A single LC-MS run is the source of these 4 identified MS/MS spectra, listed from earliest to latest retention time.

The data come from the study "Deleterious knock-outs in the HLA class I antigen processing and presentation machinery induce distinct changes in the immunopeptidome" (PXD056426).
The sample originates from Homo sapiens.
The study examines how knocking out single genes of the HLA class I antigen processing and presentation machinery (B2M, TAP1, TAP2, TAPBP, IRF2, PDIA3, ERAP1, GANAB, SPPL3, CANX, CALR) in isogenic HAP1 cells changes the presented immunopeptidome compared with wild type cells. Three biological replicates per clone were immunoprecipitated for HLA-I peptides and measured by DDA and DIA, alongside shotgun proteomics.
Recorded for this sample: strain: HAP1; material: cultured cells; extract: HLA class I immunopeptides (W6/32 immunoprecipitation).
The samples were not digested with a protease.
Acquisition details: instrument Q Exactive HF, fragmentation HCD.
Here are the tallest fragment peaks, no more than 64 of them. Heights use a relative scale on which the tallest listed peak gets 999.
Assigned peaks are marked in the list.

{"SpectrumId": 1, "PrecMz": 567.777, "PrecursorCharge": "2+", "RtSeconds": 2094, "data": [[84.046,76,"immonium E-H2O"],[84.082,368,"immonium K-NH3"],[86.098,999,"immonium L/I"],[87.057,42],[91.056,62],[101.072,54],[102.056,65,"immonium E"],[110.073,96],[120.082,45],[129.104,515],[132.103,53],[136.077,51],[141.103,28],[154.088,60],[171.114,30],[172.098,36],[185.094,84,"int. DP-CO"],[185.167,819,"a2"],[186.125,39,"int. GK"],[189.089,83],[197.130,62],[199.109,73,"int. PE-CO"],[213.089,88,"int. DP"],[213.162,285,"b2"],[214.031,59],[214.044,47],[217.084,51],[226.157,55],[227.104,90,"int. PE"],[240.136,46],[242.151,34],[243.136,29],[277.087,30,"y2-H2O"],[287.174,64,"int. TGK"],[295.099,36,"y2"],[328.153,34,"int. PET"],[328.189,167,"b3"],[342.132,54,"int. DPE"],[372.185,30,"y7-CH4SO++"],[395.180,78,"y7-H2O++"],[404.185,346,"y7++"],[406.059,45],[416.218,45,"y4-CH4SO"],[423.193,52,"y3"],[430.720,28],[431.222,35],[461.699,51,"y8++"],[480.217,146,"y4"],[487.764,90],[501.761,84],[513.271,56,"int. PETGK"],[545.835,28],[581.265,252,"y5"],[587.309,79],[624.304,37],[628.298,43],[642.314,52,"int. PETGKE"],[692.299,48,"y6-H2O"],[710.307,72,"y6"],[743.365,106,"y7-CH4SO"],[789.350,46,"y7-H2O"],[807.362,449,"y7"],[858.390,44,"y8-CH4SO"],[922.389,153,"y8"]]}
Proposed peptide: IVDPETGKEM[Oxidation]
Posterior probability: 99%
Other contenders: n/a
Elemental formula: C47H79N11O19S; Calculated monoisotopic mass: 1133.5274 Da; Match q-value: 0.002

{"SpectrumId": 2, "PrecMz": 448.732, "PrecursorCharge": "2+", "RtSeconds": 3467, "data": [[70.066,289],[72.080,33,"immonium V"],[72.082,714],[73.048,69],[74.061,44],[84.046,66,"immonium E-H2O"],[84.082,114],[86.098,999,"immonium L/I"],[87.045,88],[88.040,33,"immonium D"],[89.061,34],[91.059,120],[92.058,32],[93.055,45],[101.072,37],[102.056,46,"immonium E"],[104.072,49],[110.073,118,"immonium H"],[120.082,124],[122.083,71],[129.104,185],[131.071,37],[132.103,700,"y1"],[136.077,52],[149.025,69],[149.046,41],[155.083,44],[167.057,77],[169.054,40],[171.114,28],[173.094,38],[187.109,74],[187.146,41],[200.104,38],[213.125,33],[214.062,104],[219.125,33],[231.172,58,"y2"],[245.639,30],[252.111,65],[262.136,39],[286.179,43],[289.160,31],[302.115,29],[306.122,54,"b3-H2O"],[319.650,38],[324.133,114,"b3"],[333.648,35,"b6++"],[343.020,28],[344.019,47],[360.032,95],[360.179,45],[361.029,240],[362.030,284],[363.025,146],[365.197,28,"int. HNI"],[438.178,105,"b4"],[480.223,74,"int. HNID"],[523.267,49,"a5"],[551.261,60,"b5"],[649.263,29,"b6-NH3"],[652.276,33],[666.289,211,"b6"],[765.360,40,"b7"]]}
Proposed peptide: GEHNIDVL
Posterior probability: 85%
Other contenders: n/a
Elemental formula: C38H61N11O14; Calculated monoisotopic mass: 895.4399 Da; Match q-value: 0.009

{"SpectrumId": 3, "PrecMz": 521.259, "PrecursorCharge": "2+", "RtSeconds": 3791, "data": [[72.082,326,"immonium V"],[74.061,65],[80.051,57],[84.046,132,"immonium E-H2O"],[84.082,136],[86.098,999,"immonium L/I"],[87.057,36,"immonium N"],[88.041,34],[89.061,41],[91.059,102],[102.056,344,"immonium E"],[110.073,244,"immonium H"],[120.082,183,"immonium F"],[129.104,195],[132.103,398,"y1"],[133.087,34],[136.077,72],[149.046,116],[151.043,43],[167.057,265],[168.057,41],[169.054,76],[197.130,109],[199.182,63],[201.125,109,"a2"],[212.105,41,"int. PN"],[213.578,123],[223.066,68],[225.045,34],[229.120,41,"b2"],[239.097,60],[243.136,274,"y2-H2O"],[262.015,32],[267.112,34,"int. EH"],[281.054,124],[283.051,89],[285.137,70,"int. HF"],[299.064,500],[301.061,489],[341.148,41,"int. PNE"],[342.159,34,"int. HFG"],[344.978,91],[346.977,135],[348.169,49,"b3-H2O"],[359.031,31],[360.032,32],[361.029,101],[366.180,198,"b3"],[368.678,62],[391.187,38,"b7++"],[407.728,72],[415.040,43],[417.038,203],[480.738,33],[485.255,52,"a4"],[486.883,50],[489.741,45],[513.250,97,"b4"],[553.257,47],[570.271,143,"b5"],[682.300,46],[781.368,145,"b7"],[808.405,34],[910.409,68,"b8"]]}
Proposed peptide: VEHFGPNEL
Posterior probability: 99%
Other contenders: n/a
Elemental formula: C47H68N12O15; Calculated monoisotopic mass: 1040.4927 Da; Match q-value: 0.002

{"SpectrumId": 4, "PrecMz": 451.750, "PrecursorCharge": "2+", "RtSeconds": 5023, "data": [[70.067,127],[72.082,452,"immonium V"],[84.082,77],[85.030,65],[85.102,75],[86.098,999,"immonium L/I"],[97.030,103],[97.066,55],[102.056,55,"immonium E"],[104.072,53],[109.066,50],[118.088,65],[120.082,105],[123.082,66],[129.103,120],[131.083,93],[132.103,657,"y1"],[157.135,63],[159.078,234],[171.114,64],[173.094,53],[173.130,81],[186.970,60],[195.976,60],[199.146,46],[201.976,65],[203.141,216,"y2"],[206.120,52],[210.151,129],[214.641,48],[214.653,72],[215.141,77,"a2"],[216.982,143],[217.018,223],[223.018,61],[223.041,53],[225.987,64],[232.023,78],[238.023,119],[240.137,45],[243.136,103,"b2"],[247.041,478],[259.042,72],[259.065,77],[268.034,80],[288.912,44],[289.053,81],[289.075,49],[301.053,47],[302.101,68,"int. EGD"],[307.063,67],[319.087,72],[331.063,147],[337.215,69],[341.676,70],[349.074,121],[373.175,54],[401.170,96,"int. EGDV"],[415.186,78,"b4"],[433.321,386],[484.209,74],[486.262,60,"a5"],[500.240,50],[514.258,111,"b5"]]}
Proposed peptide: IEGDVVSAL
Posterior probability: 85%
Other contenders: AVDDIVSAL, probability 10%
Another sequence also explains some of the peaks.
Elemental formula: C39H67N9O15; Calculated monoisotopic mass: 901.4757 Da; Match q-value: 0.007